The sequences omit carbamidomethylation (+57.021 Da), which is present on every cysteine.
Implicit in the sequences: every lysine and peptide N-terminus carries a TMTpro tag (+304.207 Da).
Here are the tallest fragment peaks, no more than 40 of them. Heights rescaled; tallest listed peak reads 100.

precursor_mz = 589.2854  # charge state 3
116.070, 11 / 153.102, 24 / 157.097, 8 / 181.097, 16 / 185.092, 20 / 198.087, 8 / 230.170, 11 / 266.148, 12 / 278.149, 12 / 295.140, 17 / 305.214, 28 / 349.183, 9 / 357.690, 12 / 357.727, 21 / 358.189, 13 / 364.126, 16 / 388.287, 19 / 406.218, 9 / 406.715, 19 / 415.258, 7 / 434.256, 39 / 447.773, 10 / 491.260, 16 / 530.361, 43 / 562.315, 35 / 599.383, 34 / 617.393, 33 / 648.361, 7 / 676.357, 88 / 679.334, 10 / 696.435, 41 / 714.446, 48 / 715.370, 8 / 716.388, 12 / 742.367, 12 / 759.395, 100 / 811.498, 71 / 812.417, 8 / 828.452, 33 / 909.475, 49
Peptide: EQNT[Phospho]PPKS[Phospho]P, secure, 99%
Mods: phosphorylation on T4 and phosphorylation on S8 | Precursor error: -0.1 ppm | Explained intensity: 66% | Backbone bonds with an ion: 7 of 8 | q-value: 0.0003 | From protein: La ribonucleoprotein 4B (Larp4b, A0A8I6AUI4) | Position in protein: 1704-1712 | Neutral mass: 1764.834 Da | Order not fixed by the main ion series: K7-S8
Ions assigned: 116.070 y1+ | 185.092 y2-H3PO4+ | 305.214 tag ion | 349.183 y3-H2O++ | 357.727 y4-H3PO4++ | 358.189 y3++ | 406.715 y4++ | 434.256 b1+ | 530.361 internal-PK | 562.315 b2+ | 617.393 y3-H3PO4+ | 648.361 a3+ | 676.357 b3+ | 714.446 y4-H3PO4+ | 715.370 y3+ | 759.395 b4-H3PO4+ | 811.498 y5-H3PO4+ | 812.417 y4+ | 909.475 y5+

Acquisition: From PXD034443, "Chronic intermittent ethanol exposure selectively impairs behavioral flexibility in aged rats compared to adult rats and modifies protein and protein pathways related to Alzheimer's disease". Taxonomy: Rattus norvegicus. Sample details: material: hippocampus; time: young adult (8 weeks old at start); extract: phosphopeptide enrichment; tmt mix: ethanol gavage and water gavage rats; fraction: 3. Digestion of the proteins employed trypsin. The data come from Q Exactive HF.